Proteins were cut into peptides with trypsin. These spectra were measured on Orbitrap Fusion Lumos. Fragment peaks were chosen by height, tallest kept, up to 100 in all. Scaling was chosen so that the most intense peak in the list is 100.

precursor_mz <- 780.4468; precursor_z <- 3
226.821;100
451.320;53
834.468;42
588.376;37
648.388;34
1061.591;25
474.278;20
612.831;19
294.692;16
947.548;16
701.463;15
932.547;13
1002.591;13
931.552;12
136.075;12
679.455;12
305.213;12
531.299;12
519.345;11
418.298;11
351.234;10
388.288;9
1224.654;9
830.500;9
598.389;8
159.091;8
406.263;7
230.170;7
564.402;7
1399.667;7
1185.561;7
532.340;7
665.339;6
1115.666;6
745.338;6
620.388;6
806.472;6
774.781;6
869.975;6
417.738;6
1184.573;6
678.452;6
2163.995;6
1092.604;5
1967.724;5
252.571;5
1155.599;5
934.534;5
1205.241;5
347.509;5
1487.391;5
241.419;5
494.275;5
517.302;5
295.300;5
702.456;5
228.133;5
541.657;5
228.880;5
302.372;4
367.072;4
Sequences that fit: {"(tmtpro)-TIEWLNYIATELHK(tmtpro)": "80%", "(tmtpro)-TLEWLNYIATELHK(tmtpro)": "20%"}
These differ only by I and L, which have the same mass.
Measured neutral mass: 2338.319 Da
Fragment assignments for the first candidate:
136.075 → Imm-Y
159.091 → Imm-W
228.133 → LN internal
294.692 → y2 2+
305.213 → tag ion
351.234 → y3 2+
406.263 → b1
451.320 → y1
519.345 → b2
588.376 → y2
620.388 → a3
648.388 → b3
701.463 → y3
806.472 → a4
830.500 → y4
834.468 → b4
931.552 → y5
947.548 → b5
1002.591 → y6
1061.591 → b6
1115.666 → y7
1224.654 → b7